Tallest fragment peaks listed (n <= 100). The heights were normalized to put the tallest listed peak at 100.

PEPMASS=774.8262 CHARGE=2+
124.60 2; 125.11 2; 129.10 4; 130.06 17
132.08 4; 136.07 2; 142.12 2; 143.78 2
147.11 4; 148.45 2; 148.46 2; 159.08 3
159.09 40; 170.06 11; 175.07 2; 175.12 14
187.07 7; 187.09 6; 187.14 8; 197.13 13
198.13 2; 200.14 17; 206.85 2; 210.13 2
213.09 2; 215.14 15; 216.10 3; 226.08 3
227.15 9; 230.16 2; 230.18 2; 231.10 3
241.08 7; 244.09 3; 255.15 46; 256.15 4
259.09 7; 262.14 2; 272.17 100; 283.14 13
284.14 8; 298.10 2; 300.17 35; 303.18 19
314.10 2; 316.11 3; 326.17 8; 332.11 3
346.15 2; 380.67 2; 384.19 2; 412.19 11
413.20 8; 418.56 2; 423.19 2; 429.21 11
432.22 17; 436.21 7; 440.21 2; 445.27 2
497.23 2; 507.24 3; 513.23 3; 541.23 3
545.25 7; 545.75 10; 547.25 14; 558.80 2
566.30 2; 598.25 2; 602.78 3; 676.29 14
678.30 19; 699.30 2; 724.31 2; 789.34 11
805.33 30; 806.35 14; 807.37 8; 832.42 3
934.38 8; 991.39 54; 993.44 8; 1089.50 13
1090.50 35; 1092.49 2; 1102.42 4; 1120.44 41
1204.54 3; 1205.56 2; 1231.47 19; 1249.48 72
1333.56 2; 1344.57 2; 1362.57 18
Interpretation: WLEEGEEEDEQR - 0.99
Modifications: none
Monoisotopic mass: 1547.6376 Da
Error: +0.2 ppm
Protein match: HEAT repeat-containing protein (TGGT1_229180, S7V226)
Protein's organism: Toxoplasma gondii
Fragment annotation: 159.09: imm(W) | 175.12: y1+ | 187.07: EG internal | 231.10: EE-CO internal | 241.08: EE-H2O internal | 259.09: EE internal | 272.17: a2+ | 298.10: EEG-H2O internal | 300.17: b2+ | 303.18: y2+ | 316.11: EEG internal | 429.21: b3+ | 432.22: y3+ | 547.25: y4+ | 676.29: y5+ | 805.33: y6+ | 934.38: y7+ | 991.39: y8+ | 1102.42: y9-H2O+ | 1120.44: y9+ | 1231.47: y10-H2O+ | 1249.48: y10+ | 1362.57: y11+

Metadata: Derived from Toxoplasma gondii GT1. The protease here was trypsin. Spectrometer: Q Exactive Plus.